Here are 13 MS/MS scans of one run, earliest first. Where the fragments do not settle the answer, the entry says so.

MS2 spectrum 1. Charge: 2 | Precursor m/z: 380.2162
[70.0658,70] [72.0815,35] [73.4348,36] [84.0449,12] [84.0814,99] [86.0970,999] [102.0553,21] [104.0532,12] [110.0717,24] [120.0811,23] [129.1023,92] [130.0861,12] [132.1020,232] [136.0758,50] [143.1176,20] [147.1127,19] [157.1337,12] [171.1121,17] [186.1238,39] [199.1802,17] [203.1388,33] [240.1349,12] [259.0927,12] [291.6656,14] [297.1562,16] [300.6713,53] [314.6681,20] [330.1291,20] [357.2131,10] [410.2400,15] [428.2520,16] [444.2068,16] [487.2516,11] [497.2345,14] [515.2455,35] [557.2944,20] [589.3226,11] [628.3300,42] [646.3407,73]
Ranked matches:
- LGKEEAL (confidence 0.95)
PTMs: none
Theoretical neutral mass: 758.4174 Da
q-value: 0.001
Organism: Nematostella vectensis
Peptide ends: one end was not made by the enzyme
Order not shown by the fragments: K3-E4
Peak assignments:
E-H2O immonium: 84.0449
K-NH3 immonium: 84.0814
L/I immonium: 86.0970
E immonium: 102.0553
y1: 132.1020
a2: 143.1176
b2: 171.1121
int(GK): 186.1238
y2: 203.1388
int(EE): 259.0927
b6 2+: 314.6681
int(EEA): 330.1291
b4-H2O: 410.2400
b4: 428.2520
int(GKEE): 444.2068
b5: 557.2944
y5: 589.3226
b6: 628.3300
y6: 646.3407

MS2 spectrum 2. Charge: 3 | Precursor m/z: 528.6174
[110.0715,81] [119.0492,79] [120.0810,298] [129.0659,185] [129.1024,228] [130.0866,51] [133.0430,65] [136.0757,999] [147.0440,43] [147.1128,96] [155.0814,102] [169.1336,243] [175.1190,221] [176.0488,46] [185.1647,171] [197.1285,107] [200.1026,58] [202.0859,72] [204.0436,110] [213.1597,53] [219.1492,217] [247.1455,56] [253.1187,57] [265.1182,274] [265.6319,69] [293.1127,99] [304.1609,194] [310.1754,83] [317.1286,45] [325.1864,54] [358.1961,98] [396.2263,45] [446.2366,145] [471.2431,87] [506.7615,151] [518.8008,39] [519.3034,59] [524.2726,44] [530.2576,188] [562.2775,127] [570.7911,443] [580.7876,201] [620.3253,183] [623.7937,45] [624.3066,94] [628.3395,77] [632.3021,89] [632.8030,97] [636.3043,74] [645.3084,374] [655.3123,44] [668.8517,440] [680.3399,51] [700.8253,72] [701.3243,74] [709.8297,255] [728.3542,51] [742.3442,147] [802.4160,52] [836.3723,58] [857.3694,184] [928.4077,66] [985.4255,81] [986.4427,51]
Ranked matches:
- FVPVQAPEARPSER selected as M+1 (confidence 0.99)
PTMs: none
Theoretical neutral mass: 1581.8263 Da
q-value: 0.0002
Organism: Nematostella vectensis
Order not shown by the fragments: F1-V2, P7-E8, A9-S12
Peak assignments:
F immonium: 120.0810
y1: 175.1190
a2: 219.1492
b2: 247.1455
y2: 304.1609
int(PVQ): 325.1864
y6 2+: 358.1961
int(PVQA): 396.2263
y12 3+: 446.2366
y8 2+: 471.2431
y9 2+: 506.7615
y10-NH3 2+: 562.2775
y10 2+: 570.7911
y11 2+: 620.3253
y12 2+: 668.8517

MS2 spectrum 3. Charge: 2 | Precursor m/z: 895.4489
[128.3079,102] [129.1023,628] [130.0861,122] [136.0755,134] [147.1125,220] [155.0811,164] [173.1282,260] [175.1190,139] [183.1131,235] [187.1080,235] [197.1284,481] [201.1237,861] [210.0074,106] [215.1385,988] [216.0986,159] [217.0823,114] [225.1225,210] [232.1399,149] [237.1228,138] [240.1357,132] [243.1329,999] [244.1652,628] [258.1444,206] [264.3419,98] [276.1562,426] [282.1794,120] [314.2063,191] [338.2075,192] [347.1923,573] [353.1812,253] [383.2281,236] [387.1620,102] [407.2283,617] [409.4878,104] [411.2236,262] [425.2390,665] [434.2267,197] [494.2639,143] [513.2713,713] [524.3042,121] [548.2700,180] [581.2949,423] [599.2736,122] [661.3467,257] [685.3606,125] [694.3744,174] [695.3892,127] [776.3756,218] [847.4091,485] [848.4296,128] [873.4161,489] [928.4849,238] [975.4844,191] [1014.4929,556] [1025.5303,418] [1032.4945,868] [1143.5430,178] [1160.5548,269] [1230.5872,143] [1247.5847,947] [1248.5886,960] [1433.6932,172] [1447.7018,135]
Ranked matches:
- EILSVSQGQADLNSAEK selected as M+1 (confidence 0.99)
PTMs: none
Theoretical neutral mass: 1787.8901 Da
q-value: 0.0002
Organism: Nematostella vectensis
Order not shown by the fragments: E1-I2, S4-V5
Peak assignments:
y1-H2O: 129.1023
y1-NH3: 130.0861
y1: 147.1125
int(LS-CO): 173.1282
int(LS-H2O): 183.1131
int(SV): 187.1080
int(LS): 201.1237
a2: 215.1385
int(SQ): 216.0986
b2-H2O: 225.1225
b2: 243.1329
y2-H2O: 258.1444
y2: 276.1562
int(ILS): 314.2063
b3-H2O: 338.2075
y3: 347.1923
b4-H2O: 425.2390
y4: 434.2267
b5-H2O: 524.3042
y5: 548.2700
y6: 661.3467
y7: 776.3756
y8: 847.4091
y9: 975.4844
y10-H2O: 1014.4929
y10: 1032.4945
y11-NH3: 1143.5430
y11: 1160.5548
y12: 1247.5847
y12 iso1: 1248.5886
y14: 1433.6932

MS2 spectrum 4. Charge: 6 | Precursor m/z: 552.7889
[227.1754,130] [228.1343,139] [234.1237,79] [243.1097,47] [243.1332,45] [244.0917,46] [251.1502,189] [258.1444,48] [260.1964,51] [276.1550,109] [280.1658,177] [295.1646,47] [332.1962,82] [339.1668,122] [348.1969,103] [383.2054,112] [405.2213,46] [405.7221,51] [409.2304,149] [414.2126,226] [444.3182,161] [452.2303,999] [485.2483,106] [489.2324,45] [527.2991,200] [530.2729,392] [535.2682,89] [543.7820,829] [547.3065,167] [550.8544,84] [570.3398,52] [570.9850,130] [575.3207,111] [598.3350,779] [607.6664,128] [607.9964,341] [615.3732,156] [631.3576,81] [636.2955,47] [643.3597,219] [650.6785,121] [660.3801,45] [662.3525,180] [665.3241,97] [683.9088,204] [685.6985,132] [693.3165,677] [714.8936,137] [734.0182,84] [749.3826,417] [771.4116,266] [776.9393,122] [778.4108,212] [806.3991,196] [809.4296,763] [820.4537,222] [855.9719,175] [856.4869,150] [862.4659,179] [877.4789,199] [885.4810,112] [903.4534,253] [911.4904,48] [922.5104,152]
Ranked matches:
- RPEFLQLNEESEQASADHEVRPILIPHR selected as M+1 (confidence 0.85)
PTMs: none
Theoretical neutral mass: 3309.6854 Da
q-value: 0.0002
Organism: Nematostella vectensis
Order not shown by the fragments: R1-E3, L7-E10, S11-Q13, A16-D17, V20-I25, P26-R28
Peak assignments:
b3: 383.2054
y3: 409.2304
b4: 530.2729
y14 3+: 547.3065
y9 2+: 550.8544
y15 3+: 570.9850
y10 2+: 615.3732
b5: 643.3597
y11 2+: 683.9088
y18 3+: 685.6985
b6: 771.4116
y13 2+: 776.9393
y14 2+: 820.4537
y15 2+: 855.9719
y16-NH3 2+: 911.4904

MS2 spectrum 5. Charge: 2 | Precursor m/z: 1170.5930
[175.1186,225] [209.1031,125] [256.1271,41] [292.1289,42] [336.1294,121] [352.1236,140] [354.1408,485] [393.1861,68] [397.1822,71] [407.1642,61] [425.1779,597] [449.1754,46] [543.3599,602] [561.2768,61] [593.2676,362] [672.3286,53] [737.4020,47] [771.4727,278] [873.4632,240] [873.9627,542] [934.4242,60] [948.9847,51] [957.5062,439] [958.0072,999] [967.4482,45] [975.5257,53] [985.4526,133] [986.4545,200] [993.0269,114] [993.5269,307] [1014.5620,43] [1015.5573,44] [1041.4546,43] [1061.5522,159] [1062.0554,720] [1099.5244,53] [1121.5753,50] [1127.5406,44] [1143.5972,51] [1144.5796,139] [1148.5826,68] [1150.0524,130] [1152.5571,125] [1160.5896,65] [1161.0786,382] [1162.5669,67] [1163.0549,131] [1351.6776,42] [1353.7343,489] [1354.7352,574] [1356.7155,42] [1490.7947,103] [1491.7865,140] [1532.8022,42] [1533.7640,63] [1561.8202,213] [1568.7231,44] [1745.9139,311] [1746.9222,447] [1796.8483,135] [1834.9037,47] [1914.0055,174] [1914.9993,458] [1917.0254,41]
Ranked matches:
- TDHAPAPGTHPIEQDLDAILAR selected as M+2 (confidence 0.99)
PTMs: none
Theoretical neutral mass: 2337.1713 Da
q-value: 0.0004
Organism: Nematostella vectensis
Order not shown by the fragments: T1-D2, P5-A6, P7-T9, P11-I12, Q14-D15, L16-D17, A18-A21
Peak assignments:
y1: 175.1186
int(HA): 209.1031
int(PGT): 256.1271
b3-H2O: 336.1294
b3: 354.1408
int(PGTH): 393.1861
a4: 397.1822
b4-H2O: 407.1642
b4: 425.1779
y5: 543.3599
int(PAPGTH): 561.2768
b6: 593.2676
y7: 771.4727
y16 2+: 873.4632
y16 2+ iso1: 873.9627
y18-NH3 2+: 948.9847
y18 2+: 957.5062
y18 2+ iso1: 958.0072
b10: 985.4526
b10 iso1: 986.4545
y19 2+: 993.0269
y19 2+ iso1: 993.5269
y9: 1014.5620
y9 iso1: 1015.5573
y20 2+: 1061.5522
y20 2+ iso1: 1062.0554
y10: 1143.5972
p-H2O 2+: 1160.5896
p-NH3 2+: 1161.0786
y12: 1353.7343
y12 iso1: 1354.7352
y13: 1490.7947
y13 iso1: 1491.7865
y16: 1745.9139
y16 iso1: 1746.9222
y18: 1914.0055
y18 iso1: 1914.9993

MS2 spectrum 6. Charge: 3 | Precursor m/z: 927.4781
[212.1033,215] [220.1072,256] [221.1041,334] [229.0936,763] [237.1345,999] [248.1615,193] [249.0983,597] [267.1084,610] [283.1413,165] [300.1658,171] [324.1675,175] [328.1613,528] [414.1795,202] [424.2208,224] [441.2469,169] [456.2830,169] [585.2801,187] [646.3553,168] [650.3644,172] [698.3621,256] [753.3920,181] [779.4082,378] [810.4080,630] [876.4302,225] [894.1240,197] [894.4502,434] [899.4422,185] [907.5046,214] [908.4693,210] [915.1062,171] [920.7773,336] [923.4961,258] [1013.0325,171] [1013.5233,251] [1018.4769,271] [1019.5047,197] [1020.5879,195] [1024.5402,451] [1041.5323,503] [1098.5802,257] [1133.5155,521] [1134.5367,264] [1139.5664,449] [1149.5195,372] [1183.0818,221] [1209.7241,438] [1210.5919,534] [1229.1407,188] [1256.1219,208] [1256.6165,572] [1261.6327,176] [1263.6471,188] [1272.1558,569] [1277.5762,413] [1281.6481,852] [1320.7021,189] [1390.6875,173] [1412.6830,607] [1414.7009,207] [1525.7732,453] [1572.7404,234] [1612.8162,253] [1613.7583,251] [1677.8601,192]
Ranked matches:
- VHSNFLGPLHDLEANDLKELTFNR selected as M+1 (confidence 0.90)
PTMs: none
Theoretical neutral mass: 2778.4089 Da
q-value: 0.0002
Organism: Nematostella vectensis
Order not shown by the fragments: N4-F5, P8-H10, D11-E13, A14-D16, L20-R24
Peak assignments:
b2: 237.1345
b3: 324.1675
b5: 585.2801
y5: 650.3644
b6: 698.3621
y6: 779.4082
y23 3+: 894.1240
y15-NH3 2+: 899.4422
y7: 907.5046
y17 2+: 1013.0325
y8: 1020.5879
y18 2+: 1041.5323
y22-NH3 2+: 1263.6471
y22 2+: 1272.1558
y11: 1320.7021
y14: 1677.8601

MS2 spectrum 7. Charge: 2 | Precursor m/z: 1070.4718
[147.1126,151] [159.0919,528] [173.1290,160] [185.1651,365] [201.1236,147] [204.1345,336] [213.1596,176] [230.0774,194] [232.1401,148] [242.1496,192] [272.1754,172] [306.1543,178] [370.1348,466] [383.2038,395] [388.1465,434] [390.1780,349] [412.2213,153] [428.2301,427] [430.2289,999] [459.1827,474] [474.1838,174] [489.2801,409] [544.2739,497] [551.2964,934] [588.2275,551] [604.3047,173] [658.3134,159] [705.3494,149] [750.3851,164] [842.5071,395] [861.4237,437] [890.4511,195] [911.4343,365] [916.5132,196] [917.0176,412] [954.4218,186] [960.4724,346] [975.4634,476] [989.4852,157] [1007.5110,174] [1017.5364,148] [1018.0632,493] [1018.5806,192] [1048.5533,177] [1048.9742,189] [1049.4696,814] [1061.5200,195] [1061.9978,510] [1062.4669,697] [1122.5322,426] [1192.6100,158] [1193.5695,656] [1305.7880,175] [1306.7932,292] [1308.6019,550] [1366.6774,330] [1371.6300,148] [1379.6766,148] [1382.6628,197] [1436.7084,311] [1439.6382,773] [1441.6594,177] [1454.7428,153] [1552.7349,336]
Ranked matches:
- (carb)-AGSEAEIMDAFNAWDKEGR (confidence 0.85)
PTMs: carbamylation on the N-terminus
Theoretical neutral mass: 2138.9327 Da
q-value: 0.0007
Organism: Nematostella vectensis
Order not shown by the fragments: A1-E4, A13-W14, K16-E17, G18-R19
Peak assignments:
W immonium: 159.0919
y2: 232.1401
b4-H2O: 370.1348
b4: 388.1465
b5: 459.1827
y4: 489.2801
b6: 588.2275
y5: 604.3047
y7: 861.4237
y8: 975.4634
y9: 1122.5322
y10: 1193.5695
y11: 1308.6019
y12: 1439.6382
y13: 1552.7349

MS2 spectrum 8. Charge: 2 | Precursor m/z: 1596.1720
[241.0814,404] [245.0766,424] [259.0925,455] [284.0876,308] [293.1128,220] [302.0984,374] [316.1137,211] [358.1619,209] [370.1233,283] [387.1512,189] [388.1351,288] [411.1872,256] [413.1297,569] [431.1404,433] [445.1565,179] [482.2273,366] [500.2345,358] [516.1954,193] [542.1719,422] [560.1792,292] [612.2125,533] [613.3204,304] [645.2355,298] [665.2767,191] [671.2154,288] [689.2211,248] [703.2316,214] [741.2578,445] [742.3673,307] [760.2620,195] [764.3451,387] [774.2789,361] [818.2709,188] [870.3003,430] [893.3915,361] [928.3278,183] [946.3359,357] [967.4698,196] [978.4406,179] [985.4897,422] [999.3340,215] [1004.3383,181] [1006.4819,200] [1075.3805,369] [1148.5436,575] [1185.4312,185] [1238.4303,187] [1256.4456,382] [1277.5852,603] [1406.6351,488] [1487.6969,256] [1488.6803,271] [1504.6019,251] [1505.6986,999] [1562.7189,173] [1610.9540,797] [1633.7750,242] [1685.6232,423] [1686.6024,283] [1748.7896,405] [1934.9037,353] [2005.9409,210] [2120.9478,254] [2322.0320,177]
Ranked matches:
- EDLAALEKDYEEVGADSVADAEEEEGDEY selected as M+1 (confidence 0.99)
PTMs: none
Theoretical neutral mass: 3189.3157 Da
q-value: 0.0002
Organism: Nematostella vectensis
Order not shown by the fragments: E1-D2, K8-D9, S17-V18, E25-Y29
Peak assignments:
int(EE-H2O): 241.0814
b2: 245.0766
int(EE): 259.0925
int(EGD-H2O): 284.0876
y2-H2O: 293.1128
int(EGD): 302.0984
int(DAE): 316.1137
b3: 358.1619
int(EEE-H2O): 370.1233
int(ADAE): 387.1512
int(EEE): 388.1351
b4-H2O: 411.1872
int(EEGD): 431.1404
int(DAEE): 445.1565
b5-H2O: 482.2273
b5: 500.2345
y5: 612.2125
b6: 613.3204
y6: 741.2578
b7: 742.3673
y7: 870.3003
b9-H2O: 967.4698
b9: 985.4897
y8: 999.3340
b10: 1148.5436
y11-H2O: 1238.4303
y11: 1256.4456
b11: 1277.5852
b12: 1406.6351
b13-H2O: 1487.6969
b13-NH3: 1488.6803
b13: 1505.6986
b14: 1562.7189
b15: 1633.7750
y16: 1685.6232
b16: 1748.7896
b18: 1934.9037
b19: 2005.9409
b20: 2120.9478

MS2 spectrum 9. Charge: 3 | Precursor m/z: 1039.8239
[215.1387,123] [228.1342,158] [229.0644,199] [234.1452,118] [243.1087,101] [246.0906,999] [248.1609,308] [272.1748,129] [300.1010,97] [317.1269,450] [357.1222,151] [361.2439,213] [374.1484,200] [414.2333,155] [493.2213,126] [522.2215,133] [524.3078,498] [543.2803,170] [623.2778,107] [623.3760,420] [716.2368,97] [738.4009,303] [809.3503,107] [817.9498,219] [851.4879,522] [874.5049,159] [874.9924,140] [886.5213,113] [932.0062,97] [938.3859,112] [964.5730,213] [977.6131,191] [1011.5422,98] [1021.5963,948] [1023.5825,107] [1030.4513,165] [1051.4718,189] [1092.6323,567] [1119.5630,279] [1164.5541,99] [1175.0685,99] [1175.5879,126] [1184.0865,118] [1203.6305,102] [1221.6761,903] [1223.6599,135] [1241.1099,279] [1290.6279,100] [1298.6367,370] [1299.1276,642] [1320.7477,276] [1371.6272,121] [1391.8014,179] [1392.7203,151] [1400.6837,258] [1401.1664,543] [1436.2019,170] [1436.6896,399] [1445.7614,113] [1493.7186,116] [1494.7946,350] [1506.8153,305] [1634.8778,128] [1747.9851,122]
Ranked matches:
- MNAGFDNEC(cam)GSADIKDAVEAGILDVYLTK selected as M+1 (confidence 0.95)
PTMs: carbamidomethylation on C9
Theoretical neutral mass: 3115.4478 Da
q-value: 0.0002
Organism: Nematostella vectensis
Order not shown by the fragments: M1-N2, C9-A12, T28-K29
Peak assignments:
int(LT): 215.1387
b2-NH3: 229.0644
int(NAG): 243.1087
b2: 246.0906
y2: 248.1609
b3-NH3: 300.1010
b3: 317.1269
b4-NH3: 357.1222
y3: 361.2439
b4: 374.1484
int(KDAV): 414.2333
y4: 524.3078
y5: 623.3760
y6: 738.4009
y15 2+: 817.9498
y7: 851.4879
y16 2+: 874.5049
y17 2+: 932.0062
y8: 964.5730
y9: 1021.5963
y10: 1092.6323
y21 2+: 1119.5630
y22-H2O 2+: 1175.0685
y22-NH3 2+: 1175.5879
y22 2+: 1184.0865
y11: 1221.6761
y23 2+: 1241.1099
y24 2+: 1298.6367
y24 2+ iso1: 1299.1276
y12: 1320.7477
y13: 1391.8014
y26 2+: 1400.6837
y27 2+: 1436.2019
y14: 1506.8153
y15: 1634.8778
y16: 1747.9851

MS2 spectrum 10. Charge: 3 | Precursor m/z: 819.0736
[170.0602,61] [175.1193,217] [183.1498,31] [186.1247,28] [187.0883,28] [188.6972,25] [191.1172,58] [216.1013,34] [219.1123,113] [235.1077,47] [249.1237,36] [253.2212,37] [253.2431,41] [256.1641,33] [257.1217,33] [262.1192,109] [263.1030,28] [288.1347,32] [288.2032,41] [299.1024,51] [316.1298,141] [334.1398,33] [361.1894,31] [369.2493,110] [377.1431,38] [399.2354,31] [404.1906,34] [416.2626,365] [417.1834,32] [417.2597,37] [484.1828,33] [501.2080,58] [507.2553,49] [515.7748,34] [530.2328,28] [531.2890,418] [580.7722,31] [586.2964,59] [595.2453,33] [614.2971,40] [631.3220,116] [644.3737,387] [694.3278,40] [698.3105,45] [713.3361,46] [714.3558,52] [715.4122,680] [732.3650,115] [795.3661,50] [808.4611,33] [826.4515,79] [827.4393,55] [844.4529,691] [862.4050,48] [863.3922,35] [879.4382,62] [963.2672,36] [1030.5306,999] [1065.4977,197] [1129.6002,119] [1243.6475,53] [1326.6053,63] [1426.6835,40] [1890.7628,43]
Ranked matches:
- FAGQNLTFADFNVWEALDQLR (confidence 0.99)
PTMs: none
Theoretical neutral mass: 2454.1968 Da
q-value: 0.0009
Organism: Nematostella vectensis
Peptide ends: one end was not made by the enzyme
Order not shown by the fragments: F1-A2, G3-Q4, N5-L6, A9-D10
Peak assignments:
y1: 175.1193
a2: 191.1172
b2: 219.1123
int(DF-CO): 235.1077
int(TF): 249.1237
int(FN): 262.1192
int(DF): 263.1030
int(WE-CO): 288.1347
y2: 288.2032
int(WE): 316.1298
int(FAD): 334.1398
int(FNV): 361.1894
int(DFN): 377.1431
y3-NH3: 399.2354
b4: 404.1906
y3: 416.2626
b5-NH3: 501.2080
y8-NH3 2+: 507.2553
y8 2+: 515.7748
y4: 531.2890
b6-NH3: 614.2971
b6: 631.3220
y5: 644.3737
b7-H2O: 714.3558
y6: 715.4122
b7: 732.3650
y7-H2O: 826.4515
y7: 844.4529
b8-NH3: 862.4050
b8: 879.4382
y8: 1030.5306
b10: 1065.4977
y9: 1129.6002
y10: 1243.6475
b12: 1326.6053

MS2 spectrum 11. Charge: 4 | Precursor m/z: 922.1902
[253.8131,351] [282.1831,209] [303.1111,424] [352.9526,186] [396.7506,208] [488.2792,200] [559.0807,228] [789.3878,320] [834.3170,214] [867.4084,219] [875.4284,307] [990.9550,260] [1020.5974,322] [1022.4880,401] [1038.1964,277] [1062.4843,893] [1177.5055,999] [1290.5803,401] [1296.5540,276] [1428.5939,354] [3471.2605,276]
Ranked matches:
- FTEAATVLEDYAKDPEEAIVSLLDGSEWDEALR selected as M+3 (confidence 0.60)
Peak assignments:
y4: 488.2792
y6: 789.3878
b18 2+: 990.9550
y9: 1062.4843
y10: 1177.5055
y11: 1290.5803

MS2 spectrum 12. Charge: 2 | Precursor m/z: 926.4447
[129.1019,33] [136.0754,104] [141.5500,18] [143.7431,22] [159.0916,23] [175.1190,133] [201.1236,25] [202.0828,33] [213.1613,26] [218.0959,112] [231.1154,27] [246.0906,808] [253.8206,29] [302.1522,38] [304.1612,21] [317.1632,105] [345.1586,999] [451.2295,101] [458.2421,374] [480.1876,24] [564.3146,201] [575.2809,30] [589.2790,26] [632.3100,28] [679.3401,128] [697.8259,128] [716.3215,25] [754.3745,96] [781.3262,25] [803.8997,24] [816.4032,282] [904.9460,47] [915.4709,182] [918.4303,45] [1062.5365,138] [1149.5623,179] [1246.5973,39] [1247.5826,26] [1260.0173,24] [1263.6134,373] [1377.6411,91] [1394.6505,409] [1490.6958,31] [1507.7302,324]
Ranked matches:
- (carb)-AMVIMNSFVHDIFER (confidence 0.90)
PTMs: carbamylation on the N-terminus
Theoretical neutral mass: 1850.8808 Da
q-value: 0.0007
Organism: Nematostella vectensis
Order not shown by the fragments: A1-M2
Peak assignments:
y1: 175.1190
int(NS): 202.0828
int(VI): 213.1613
a2: 218.0959
int(MV): 231.1154
b2: 246.0906
y2: 304.1612
a3: 317.1632
b3: 345.1586
y3: 451.2295
b4: 458.2421
int(MNSF): 480.1876
y4: 564.3146
y9 2+: 575.2809
b5: 589.2790
y10 2+: 632.3100
y5: 679.3401
y11 2+: 697.8259
y12 2+: 754.3745
y13 2+: 803.8997
y6: 816.4032
y7: 915.4709
y8: 1062.5365
y9: 1149.5623
y10-NH3: 1246.5973
y10: 1263.6134
y11-NH3: 1377.6411
y11: 1394.6505
y12-NH3: 1490.6958
y12: 1507.7302

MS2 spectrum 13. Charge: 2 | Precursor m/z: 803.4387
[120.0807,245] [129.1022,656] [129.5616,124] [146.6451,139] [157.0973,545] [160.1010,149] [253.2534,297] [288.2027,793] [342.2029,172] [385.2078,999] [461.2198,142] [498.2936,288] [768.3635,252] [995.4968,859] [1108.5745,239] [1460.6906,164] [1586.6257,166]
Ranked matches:
- (carb)-ILDLINLMAYDLR (confidence 0.90)
PTMs: carbamylation on the N-terminus
Theoretical neutral mass: 1604.8596 Da
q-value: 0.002
Order not shown by the fragments: L2-D3, N6-L7, M8-D11, L12-R13
Peak assignments:
a1: 129.1022
b1: 157.0973
y2: 288.2027
int(LDL): 342.2029
b3: 385.2078
b4: 498.2936
y6: 768.3635
y8: 995.4968
y9: 1108.5745

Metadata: Species: Nematostella vectensis. For digestion, trypsin was used. Note that the data were acquired on Q Exactive with HCD fragmentation.